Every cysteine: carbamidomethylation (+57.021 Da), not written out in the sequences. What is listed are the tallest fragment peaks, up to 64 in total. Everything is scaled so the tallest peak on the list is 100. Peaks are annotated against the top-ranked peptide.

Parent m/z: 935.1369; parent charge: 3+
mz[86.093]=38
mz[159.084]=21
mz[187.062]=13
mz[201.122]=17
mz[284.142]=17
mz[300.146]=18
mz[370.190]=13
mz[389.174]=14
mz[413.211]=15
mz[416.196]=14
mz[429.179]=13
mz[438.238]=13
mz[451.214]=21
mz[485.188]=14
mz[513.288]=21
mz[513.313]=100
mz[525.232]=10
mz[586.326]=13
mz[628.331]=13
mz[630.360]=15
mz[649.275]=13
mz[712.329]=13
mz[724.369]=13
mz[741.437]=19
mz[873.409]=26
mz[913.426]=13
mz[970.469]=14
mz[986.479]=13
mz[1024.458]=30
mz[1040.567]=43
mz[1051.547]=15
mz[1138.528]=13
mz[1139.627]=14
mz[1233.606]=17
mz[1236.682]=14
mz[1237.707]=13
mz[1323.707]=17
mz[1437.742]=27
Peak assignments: 513.313 (y4), 628.331 (y5 +D), 741.437 (y6 +L), 1040.567 (y9 +GNQ), 1139.627 (y10 +V), 1236.682 (y11 +P), 1323.707 (y12 +S), 1437.742 (y13 +N)
Call: DAFSLLAYSDPWNSPVGNQLDPIQR
How sure: 90%
Not ruled out: none found
Molecular formula: C126H187N33O40
Error: +9.8 ppm
Cleavages seen: 8 of 24
Protein match: Ran-binding protein 9 (RANBP9, Q96S59)
Residues the ladder does not order: D1-W12, G17-Q19, P22-R25

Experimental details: This sample is of Homo sapiens origin. The proteins were cleaved with trypsin. What were the spectra measured on? TripleTOF 5600.